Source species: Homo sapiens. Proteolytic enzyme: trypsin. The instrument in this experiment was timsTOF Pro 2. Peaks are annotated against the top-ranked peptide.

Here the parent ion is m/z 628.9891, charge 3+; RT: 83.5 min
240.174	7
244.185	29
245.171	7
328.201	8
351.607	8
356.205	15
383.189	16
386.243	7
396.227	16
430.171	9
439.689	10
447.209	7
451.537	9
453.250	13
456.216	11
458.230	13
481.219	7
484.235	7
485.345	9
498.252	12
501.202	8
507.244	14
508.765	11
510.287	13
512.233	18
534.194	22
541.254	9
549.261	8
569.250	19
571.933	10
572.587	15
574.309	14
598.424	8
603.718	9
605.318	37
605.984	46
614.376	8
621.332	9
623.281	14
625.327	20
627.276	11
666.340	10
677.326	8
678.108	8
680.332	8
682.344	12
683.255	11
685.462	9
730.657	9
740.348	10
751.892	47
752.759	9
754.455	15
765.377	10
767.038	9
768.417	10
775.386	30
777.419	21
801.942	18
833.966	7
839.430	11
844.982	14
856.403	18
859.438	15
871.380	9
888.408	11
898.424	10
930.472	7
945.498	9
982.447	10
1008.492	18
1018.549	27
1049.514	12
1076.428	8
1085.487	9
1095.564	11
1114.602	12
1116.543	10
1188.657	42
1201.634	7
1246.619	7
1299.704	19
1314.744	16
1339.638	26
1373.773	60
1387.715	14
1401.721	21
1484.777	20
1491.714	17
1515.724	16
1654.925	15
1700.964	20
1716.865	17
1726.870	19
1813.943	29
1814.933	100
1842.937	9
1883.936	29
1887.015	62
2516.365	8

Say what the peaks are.
485.345 y4; 598.424 y5 +L; 685.462 y6 +S; 1018.549 y8 +DW[Dioxidation]; 1188.657 y10 +GL; 751.892 y13²⁺ +EGQ; 1716.865 y15 +DV; 1813.943 y16 +P; 383.189 b4; 512.233 b5 +E; 569.250 b6 +G; 982.447 b10; 1114.602 y9-NH3; 1299.704 y11-NH3; 1484.777 y13-H2O; 484.235 a5

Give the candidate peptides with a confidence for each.
APDVEGQGLDW[Dioxidation]SLKIPK
Chance of being right: 0.90

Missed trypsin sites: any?
1: after K14.

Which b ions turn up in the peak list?
b4, b5, b6 and b10.

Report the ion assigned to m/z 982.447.
For m/z 982.447, the assignment is b10: the first 10 residues (APDVEGQGLD), charge 1+.

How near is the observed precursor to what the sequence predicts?
Calculation gives m/z 628.9949, hence an error of -9.2 ppm.